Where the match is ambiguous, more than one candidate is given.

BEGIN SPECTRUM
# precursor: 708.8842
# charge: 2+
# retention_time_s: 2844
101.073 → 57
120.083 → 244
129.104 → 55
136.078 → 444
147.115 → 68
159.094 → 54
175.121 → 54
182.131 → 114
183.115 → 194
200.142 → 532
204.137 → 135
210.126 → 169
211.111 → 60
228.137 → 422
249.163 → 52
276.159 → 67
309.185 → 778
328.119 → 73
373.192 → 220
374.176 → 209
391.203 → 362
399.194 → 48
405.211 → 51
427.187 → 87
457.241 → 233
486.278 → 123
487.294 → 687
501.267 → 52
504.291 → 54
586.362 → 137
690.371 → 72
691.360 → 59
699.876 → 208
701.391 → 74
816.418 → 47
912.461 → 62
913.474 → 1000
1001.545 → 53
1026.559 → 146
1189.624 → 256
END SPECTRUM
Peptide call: QVYLPDDVPSVGK
Reliability: high, 99%
Other contenders: n/a
Modifications: none | Molecular formula: C64H101N15O21 | Calculated monoisotopic mass: 1415.7296 Da | Precursor neutral mass: 1415.754 Da
Peak annotations: a1 101.073, y1-H2O 129.104, Y immonium 136.078, y1 147.115, a2 200.142, y2 204.137, b2-H2O 210.126, b2-NH3 211.111, b2 228.137, int. PDD 328.119, b3-H2O 373.192, b3-NH3 374.176, b3 391.203, int. DVPS 399.194, int. PDDV 427.187, y9^2 457.241, b4-H2O 486.278, y5 487.294, b4 504.291, y6 586.362, p-H2O^2 699.876, y7 701.391, y8 816.418, b8-H2O 912.461, y9 913.474, y10 1026.559, y11 1189.624

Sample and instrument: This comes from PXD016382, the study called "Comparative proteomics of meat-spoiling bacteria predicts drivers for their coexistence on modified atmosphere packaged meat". Digest: trypsin. Tandem mass spectra were obtained on Q Exactive HF-X by means of HCD fragmentation.